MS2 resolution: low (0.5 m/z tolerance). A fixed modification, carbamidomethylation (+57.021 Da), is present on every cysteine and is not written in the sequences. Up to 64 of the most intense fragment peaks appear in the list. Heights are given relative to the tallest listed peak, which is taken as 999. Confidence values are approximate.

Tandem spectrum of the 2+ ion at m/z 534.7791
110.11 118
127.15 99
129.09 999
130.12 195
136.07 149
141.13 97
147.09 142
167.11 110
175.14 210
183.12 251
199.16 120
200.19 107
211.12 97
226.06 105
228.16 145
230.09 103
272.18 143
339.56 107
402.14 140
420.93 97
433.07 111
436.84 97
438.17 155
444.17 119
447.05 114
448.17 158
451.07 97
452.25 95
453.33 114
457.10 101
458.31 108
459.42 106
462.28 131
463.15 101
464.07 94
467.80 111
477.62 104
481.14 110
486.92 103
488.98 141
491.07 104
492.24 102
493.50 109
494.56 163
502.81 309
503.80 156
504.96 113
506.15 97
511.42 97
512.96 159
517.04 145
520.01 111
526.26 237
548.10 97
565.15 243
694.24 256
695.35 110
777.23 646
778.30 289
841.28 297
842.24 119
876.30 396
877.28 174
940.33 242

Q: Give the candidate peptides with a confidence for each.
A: KVM(+15.99)EYINR
Probability: 99%

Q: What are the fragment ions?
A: 876.30 [b7-H2O+], 841.28 [y6+], 694.24 [y5+], 565.15 [y4+], 940.33 [y7+], 175.14 [y1+], 136.07 [Y immonium], 228.16 [b2+], 402.14 [y3+], 842.24 [y6+ isotope], 695.35 [y5+ isotope], 211.12 [b2-NH3+]

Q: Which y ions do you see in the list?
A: y1, y3, y4, y5, y6 and y7.